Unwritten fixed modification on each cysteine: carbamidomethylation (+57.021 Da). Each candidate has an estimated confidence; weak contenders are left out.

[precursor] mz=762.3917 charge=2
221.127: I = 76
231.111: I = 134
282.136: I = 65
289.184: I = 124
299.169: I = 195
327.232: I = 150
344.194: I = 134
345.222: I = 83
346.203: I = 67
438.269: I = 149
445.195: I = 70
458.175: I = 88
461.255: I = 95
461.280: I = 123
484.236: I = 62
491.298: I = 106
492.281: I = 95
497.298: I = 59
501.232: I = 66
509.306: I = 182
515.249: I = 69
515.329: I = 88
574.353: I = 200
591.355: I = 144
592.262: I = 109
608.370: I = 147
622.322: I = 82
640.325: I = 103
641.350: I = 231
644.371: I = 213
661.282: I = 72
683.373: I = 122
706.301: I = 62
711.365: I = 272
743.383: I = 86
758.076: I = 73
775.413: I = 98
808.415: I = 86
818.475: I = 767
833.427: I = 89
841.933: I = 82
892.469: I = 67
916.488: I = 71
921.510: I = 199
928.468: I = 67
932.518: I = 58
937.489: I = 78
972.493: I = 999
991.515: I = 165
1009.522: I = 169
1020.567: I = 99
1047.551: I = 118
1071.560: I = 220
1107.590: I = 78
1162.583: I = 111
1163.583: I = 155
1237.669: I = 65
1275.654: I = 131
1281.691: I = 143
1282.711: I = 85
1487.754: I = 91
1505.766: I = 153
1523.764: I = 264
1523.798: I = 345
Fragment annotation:
289.18  y3
461.28  y5
574.35  y6
818.48  y8
932.52  y9
1047.55  y10
1162.58  y11
1275.65  y12
592.26  b5
706.30  b6
231.11  b2-H2O
344.19  b3-H2O
221.13  a2
1523.76  precursor
445.20  TLDN(deam) internal
1163.58  y11+i
Plausible peptides:
1. FTLDN(deam)NPFLTAAAK, probability 0.98
Formula: C70H106N16O22
Matched intensity: 28%
Bonds covered: 8 of 13
Protein: TonB-dependent receptor (CCNA_02910, A0A0H3CBS1)
Residues: 356-369
Taxon: Caulobacter vibrioides

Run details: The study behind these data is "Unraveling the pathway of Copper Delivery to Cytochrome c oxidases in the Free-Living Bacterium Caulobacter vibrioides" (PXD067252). Organism: Caulobacter vibrioides NA1000. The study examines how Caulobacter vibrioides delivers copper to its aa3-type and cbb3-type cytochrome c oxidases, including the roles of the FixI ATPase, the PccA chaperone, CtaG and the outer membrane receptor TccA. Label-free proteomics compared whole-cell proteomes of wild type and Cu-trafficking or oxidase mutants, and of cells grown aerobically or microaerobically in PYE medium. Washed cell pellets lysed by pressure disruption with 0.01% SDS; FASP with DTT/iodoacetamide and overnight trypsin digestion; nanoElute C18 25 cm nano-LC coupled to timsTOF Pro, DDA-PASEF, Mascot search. enzyme=trypsin. Measured on timsTOF Pro.